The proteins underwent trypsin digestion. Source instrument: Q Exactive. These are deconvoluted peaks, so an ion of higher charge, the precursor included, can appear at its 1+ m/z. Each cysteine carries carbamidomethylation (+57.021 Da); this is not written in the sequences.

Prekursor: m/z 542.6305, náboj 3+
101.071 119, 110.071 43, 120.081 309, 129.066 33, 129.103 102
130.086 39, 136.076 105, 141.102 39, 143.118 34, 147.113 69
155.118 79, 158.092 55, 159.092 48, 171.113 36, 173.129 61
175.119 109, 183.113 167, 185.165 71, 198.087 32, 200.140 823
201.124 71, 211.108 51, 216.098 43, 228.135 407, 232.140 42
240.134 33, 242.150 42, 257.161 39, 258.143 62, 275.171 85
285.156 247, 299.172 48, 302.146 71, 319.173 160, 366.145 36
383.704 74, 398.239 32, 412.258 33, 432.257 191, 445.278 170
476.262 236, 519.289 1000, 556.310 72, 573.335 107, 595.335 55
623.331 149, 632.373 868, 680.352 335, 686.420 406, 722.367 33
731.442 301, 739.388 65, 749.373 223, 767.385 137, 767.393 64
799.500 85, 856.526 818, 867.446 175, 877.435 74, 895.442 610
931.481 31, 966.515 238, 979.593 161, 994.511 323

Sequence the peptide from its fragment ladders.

The precursor ion at m/z 542.6305 carries charge 3+, so its neutral mass is 1624.870 Da.

From a start of water plus a proton (19.018), the y ions read from the C-terminal end:
y1 175.119: +156.101 = R
y2 232.140: +57.021 = G
y3 319.173: +87.033 = S
y4 432.257: +113.084 = L/I
y5 519.289: +87.032 = S
y6 632.373: +113.084 = L/I
y7 731.442: +99.069 = V
Subtracting the last y ion from MH+: 894.43 = a gap of unknown composition

b ions read from the N-terminal end; the starting point is a proton (1.007):
b? 476.262: +475.255 = a gap of unknown composition
b? 623.331: +147.069 = F
b? 680.352: +57.021 = G
b? 767.385: +87.033 = S
b? 895.442: +128.057 = Q
b? 994.511: +99.069 = V

These singly charged ions give only part of the sequence: (475.255 Da)FGSQVLSLSGR. L is written for L/I.

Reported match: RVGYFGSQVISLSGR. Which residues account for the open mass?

The gap of 475.255 is RVGY, calculated 475.254.
Peptide mass: 1624.869 Da (calculated).

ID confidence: confident
Fragment annotation: 519.289 (y5); 632.373 (y6); 200.140 (internal QV-28); 895.442 (b8); 228.135 (internal QV); 680.352 (b6); 994.511 (b9); 120.081 (b2-17^2); 731.442 (y7); 966.515 (a9); 476.262 (b4); 749.373 (b7-18); 432.257 (y4); 867.446 (a8); 183.113 (internal IS-18); 319.173 (y3); 623.331 (b5); 767.385 (b7); 101.071 (Q immonium); 175.119 (y1); 136.076 (Y immonium); 877.435 (b8-18); 201.124 (internal IS); 302.146 (y3-17); 739.388 (a7); 258.143 (internal LSG); 173.129 (internal IS-28); 158.092 (y1-17); 595.335 (a5); 216.098 (internal SQ); 232.140 (y2); 240.134 (internal LSG-18); 198.087 (internal SQ-18)